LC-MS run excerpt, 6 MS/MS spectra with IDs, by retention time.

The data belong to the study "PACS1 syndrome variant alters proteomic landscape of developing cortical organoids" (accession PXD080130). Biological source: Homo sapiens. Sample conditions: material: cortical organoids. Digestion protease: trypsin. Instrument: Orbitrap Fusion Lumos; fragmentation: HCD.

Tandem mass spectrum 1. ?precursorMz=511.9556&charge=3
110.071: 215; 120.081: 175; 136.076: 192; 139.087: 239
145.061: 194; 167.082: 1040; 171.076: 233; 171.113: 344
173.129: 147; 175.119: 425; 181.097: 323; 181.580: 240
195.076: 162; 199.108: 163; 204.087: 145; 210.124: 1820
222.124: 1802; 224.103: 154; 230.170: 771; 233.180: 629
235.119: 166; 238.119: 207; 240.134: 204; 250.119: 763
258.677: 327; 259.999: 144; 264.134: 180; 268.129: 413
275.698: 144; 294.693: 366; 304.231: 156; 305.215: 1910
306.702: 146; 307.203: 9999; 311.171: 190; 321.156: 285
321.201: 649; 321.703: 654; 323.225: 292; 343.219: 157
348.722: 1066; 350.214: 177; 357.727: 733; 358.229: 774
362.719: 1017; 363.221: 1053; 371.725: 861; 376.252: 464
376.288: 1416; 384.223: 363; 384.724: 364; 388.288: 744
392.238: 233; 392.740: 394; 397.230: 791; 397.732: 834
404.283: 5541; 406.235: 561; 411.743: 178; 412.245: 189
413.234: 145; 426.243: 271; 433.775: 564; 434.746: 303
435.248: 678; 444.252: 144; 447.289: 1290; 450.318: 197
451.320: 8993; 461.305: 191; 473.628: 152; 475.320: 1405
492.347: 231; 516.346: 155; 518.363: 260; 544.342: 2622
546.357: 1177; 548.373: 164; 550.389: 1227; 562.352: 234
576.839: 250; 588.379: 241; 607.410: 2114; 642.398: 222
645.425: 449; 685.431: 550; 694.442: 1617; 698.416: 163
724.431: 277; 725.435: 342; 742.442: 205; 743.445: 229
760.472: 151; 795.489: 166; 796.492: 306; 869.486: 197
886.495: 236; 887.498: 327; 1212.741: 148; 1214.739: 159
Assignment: (tmtpro)-VAS(ph)PTSGVK(tmtpro)
Match confidence: very strong
Mods: a TMTpro tag on the N-terminus, phosphorylation on S3 and a TMTpro tag on K9 | Chemical formula: C52[13C]14H115N12[15N]4O22P | Error: -0.7 ppm | Matched intensity: 38%
Peak assignments: 451.320 y1, 404.283 b1, 544.342 b3-H3PO4, 607.410 y3, 305.215 cleaved tag, 694.442 y4, 376.288 a1, 475.320 b2, 550.389 y2, 886.495 b7-H3PO4, 742.442 b5-H3PO4, 795.489 y5, 275.698 y2++

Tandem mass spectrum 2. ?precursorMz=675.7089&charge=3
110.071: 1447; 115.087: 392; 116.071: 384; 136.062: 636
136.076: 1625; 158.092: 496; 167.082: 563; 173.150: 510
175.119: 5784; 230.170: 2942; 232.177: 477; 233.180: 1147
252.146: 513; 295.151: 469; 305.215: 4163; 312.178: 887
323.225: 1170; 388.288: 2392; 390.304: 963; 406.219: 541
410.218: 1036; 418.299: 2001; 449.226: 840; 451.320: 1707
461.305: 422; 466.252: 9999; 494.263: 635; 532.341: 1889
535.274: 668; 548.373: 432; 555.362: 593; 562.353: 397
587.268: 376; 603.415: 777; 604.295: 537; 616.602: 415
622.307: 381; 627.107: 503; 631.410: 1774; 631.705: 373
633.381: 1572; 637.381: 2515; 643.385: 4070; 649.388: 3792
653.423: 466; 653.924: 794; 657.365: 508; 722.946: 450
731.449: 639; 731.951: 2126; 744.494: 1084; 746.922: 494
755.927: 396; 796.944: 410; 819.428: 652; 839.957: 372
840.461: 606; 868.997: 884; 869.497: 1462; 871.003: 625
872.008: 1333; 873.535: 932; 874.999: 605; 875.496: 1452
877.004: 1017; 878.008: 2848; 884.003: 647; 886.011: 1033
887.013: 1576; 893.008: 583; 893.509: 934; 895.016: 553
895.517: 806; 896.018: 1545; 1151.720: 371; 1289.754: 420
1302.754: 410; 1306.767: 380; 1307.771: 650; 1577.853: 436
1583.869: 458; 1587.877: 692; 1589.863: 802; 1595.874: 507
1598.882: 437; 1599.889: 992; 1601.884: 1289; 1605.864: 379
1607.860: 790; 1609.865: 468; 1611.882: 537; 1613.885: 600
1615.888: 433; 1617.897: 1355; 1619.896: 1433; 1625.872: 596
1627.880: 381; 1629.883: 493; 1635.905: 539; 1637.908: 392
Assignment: (tmtpro)-LNVLEK(tmtpro)SS(ph)PGHR
Match confidence: very strong
Mods: a TMTpro tag on the N-terminus, a TMTpro tag on K6 and phosphorylation on S8 | Chemical formula: C73[13C]14H148N21[15N]4O27P | Error: -0.8 ppm | Matched intensity: 36%
Peak assignments: 466.252 y4, 175.119 y1, 305.215 cleaved tag, 649.388 internal EK(tmtpro)S, 418.299 b1, 532.341 b2, 631.410 b3, 110.071 Imm-H, 744.494 b4, 390.304 a1, 873.535 b5, 312.178 y2, 449.226 y4-NH3, 603.415 a3, 535.274 y5-H3PO4, 731.449 b8-H3PO4++, 158.092 y1-NH3, 295.151 y2-NH3, 653.423 b6++, 622.307 y6-H3PO4

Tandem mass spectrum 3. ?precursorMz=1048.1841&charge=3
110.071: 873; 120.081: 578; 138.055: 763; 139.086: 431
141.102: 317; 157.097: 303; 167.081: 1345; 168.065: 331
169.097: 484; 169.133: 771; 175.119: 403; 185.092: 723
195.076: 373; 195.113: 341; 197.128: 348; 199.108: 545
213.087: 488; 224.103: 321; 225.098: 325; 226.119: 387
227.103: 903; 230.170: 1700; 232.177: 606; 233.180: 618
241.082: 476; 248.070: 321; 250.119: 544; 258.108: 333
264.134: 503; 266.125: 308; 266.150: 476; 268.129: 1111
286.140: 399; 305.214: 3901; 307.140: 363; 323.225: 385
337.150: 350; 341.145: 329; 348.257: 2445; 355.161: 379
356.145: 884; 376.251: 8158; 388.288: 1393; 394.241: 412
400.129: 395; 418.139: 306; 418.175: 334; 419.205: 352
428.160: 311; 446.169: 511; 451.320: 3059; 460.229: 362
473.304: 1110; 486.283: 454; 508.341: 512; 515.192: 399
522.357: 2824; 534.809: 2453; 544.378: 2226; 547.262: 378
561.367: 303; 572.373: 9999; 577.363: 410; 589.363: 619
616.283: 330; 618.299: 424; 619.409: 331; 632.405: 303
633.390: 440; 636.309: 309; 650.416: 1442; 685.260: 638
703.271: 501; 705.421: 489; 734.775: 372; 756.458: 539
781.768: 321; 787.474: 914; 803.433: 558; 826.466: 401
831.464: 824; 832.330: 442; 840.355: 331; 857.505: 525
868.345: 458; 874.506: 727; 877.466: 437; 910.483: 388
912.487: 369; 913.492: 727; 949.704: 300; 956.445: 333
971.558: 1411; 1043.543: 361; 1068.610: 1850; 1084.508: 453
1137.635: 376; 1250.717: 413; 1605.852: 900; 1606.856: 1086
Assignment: (tmtpro)-APVPSTC(cam)SSTFPEELS(ph)PPSHQAK(tmtpro)
Match confidence: very strong
Mods: a TMTpro tag on the N-terminus, carbamidomethylation on C7, phosphorylation on S16 and a TMTpro tag on K23 | Chemical formula: C122[13C]14H215N30[15N]4O46PS | Error: -1.1 ppm | Matched intensity: 70%
Peak assignments: 572.373 b3, 376.251 b1, 305.214 cleaved tag, 451.320 y1, 522.357 y2, 534.809 y7++, 348.257 a1, 544.378 a3, 1068.610 y7, 650.416 y3, 971.558 y6, 167.081 internal PS-H2O, 268.129 internal PST-H2O, 473.304 b2, 1606.856 y12-H3PO4 M+1, 787.474 y4, 227.103 internal PE, 1605.852 y12-H3PO4, 356.145 internal PEE, 110.071 Imm-H, 169.133 internal PV-CO, 874.506 y5, 185.092 internal PS, 120.081 Imm-F, 803.433 y12-H3PO4++, 199.108 internal PE-CO, 756.458 b5, 857.505 b6, 446.169 internal PSTC(cam), 486.283 y6++, 633.390 y3-NH3, 618.299 internal PPSHQA, 1250.717 y9-H3PO4, 394.241 y4++, 286.140 internal PST, 547.262 internal PPSHQ, 1137.635 y8-H3PO4, 419.205 internal PPSH, 197.128 internal PV, 195.113 internal PP, 225.098 internal SH, 248.070 internal C(cam)S, 266.125 internal HQ, 632.405 y3-H2O, 157.097 internal PS-CO

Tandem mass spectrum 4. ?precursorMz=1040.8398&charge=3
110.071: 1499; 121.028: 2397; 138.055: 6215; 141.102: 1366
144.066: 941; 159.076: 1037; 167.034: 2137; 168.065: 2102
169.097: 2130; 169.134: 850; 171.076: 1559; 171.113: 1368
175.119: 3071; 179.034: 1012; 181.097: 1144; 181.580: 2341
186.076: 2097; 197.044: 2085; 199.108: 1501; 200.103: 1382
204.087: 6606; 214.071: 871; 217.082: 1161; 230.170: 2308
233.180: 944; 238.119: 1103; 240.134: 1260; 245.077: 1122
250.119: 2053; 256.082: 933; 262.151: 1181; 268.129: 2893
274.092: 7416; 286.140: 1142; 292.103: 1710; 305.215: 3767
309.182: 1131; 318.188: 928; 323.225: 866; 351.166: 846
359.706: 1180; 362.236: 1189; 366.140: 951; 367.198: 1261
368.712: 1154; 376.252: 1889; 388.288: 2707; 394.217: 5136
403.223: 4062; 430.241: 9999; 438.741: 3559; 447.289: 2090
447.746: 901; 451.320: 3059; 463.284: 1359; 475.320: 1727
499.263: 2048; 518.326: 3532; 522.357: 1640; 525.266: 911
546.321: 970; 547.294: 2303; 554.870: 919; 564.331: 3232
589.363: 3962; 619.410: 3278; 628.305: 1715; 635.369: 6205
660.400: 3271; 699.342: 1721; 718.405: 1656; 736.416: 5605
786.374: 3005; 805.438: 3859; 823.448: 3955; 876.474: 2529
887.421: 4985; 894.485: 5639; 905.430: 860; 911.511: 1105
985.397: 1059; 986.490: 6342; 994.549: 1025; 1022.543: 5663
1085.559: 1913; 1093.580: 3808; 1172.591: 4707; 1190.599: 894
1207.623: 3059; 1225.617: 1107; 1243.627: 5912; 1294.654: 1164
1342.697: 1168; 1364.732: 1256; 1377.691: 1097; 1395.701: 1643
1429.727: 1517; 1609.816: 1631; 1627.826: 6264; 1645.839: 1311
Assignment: (tmtpro)-GTTATSAQANSTPTSVASVVTSAES(ph)PASR
Match confidence: very strong
Mods: a TMTpro tag on the N-terminus and phosphorylation on S25 | Chemical formula: C118[13C]7H212N35[15N]2O53P | Error: +1.0 ppm | Matched intensity: 53%
Peak assignments: 430.241 y4, 986.490 y10-H3PO4, 1627.826 y17-H3PO4, 635.369 b4, 1243.627 y13-H3PO4, 1022.543 b8, 894.485 b7, 736.416 b5, 887.421 y9-H3PO4, 1172.591 y12-H3PO4, 823.448 b6, 805.438 b6-H2O, 1093.580 b9, 305.215 cleaved tag, 564.331 b3, 175.119 y1, 1207.623 b10, 786.374 y8-H3PO4, 268.129 internal STP-H2O, 876.474 b7-H2O, 169.097 internal PA, 499.263 y5-H3PO4, 1085.559 y11-H3PO4, 699.342 y7-H3PO4, 628.305 y6-H3PO4, 718.405 b5-H2O, 1395.701 b12, 1429.727 y15-H3PO4, 199.108 internal TP, 200.103 internal AQ, 171.113 internal VA, 141.102 internal PA-CO, 463.284 b2, 362.236 b1, 262.151 y2, 1342.697 y14-H3PO4, 1294.654 b11, 181.097 internal TP-H2O, 286.140 internal STP, 1377.691 b12-H2O, 985.397 y9, 159.076 internal SA, 994.549 a8, 546.321 b3-H2O, 1190.599 b10-NH3

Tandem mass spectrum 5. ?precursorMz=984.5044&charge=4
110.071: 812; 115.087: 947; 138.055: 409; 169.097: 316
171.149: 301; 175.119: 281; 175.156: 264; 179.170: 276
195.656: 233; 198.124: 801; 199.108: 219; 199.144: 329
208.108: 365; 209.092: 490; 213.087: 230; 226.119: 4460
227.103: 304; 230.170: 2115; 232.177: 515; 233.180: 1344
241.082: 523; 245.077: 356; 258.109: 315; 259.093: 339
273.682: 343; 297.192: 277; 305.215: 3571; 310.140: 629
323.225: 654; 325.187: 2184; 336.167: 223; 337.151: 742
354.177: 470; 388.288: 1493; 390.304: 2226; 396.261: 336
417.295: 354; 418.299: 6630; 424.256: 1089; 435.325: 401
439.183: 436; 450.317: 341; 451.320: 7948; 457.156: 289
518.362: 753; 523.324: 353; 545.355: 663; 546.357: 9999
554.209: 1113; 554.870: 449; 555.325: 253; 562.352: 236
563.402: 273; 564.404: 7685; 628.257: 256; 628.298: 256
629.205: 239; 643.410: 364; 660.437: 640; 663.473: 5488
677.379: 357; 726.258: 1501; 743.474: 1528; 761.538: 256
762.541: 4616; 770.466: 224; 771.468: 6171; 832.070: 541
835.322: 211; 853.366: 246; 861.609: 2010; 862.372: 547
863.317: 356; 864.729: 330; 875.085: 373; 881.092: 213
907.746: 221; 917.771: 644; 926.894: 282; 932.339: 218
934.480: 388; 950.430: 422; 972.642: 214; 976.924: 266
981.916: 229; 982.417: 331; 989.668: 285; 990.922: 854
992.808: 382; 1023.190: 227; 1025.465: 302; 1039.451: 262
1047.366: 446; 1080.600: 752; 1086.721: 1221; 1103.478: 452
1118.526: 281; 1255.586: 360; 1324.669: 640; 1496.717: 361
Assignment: (tmtpro)-IQPQPPDEDGDHS(ph)DK(tmtpro)EDEQPQVVVLK(tmtpro)
Match confidence: very strong
Mods: a TMTpro tag on the N-terminus, phosphorylation on S13, a TMTpro tag on K15 and a TMTpro tag on K26 | Chemical formula: C149[13C]21H272N37[15N]6O60P | Error: +1.7 ppm | Matched intensity: 74%
Peak assignments: 546.357 b2, 451.320 y1, 564.404 y2, 418.299 b1, 771.468 b4, 663.473 y3, 762.541 y4, 226.119 internal QP, 305.215 cleaved tag, 390.304 a1, 325.187 internal PQV, 861.609 y5, 743.474 a4, 1086.721 y7, 554.209 internal PPDED, 424.256 internal PQVV, 110.071 Imm-H, 198.124 internal QP-CO, 518.362 a2, 1080.600 b7, 1324.669 b9, 310.140 internal PPD, 354.177 internal QPQ, 439.183 internal PPDE, 950.430 b19+++, 643.410 b3, 1496.717 b11, 677.379 internal DK(tmtpro)E, 245.077 internal DE, 523.324 internal PQVVV, 864.729 b17+++, 199.144 internal VV, 258.109 internal EQ, 1025.465 b21+++, 171.149 internal VV-CO, 457.156 internal PDED, 989.668 y6, 629.205 internal PDEDGD, 562.352 internal K(tmtpro)E, 213.087 internal PD, 907.746 b18+++, 972.642 y6-NH3

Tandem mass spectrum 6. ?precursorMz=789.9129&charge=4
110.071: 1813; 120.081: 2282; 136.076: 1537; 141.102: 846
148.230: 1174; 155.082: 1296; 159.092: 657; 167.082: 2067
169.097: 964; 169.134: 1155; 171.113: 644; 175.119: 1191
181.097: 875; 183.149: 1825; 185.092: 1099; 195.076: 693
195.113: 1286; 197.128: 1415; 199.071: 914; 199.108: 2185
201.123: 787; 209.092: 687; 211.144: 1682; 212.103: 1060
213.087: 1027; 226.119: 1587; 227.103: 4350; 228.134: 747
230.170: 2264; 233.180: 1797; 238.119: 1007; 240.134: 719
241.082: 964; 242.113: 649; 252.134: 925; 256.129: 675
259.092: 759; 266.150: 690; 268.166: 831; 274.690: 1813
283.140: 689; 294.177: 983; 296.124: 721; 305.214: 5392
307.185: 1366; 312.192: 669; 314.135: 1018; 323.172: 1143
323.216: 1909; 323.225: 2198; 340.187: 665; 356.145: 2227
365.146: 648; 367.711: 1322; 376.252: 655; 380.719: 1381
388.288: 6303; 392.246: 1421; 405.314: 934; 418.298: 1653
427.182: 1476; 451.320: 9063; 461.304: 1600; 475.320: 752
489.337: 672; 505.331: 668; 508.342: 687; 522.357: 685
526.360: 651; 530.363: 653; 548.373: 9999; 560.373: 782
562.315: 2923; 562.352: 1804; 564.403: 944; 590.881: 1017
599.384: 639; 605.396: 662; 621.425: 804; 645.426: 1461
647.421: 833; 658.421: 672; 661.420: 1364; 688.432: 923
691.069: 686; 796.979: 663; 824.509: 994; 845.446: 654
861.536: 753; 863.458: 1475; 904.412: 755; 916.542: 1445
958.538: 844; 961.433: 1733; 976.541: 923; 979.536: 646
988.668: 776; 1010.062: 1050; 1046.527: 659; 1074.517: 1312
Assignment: (tmtpro)-STS(ph)PFGIPEEASEM(ox)LEAK(tmtpro)PK(tmtpro)
Match confidence: strong
Could also be: (tmtpro)-ST(ph)SPFGIPEEASEM(ox)LEAK(tmtpro)PK(tmtpro) (very weak)
Mods: a TMTpro tag on the N-terminus, phosphorylation on S3, oxidation on M14, a TMTpro tag on K18 and a TMTpro tag on K20 | Chemical formula: C118[13C]21H226N25[15N]6O46PS | Error: -1.8 ppm | Matched intensity: 34%
Peak assignments under the best match: 548.373 y2, 451.320 y1, 305.214 cleaved tag, 562.315 b3-H3PO4, 120.081 Imm-F, 356.145 internal PEE, 274.690 y2++, 961.433 b6, 427.182 internal PEEA, 863.458 b6-H3PO4, 392.246 b1, 1074.517 b7, 590.881 y5++, 976.541 b7-H3PO4, 647.421 y6++, 268.166 internal GIP, 904.412 b5, 340.187 internal IPE, 1046.527 a7, 530.363 y2-H2O, 526.360 y4++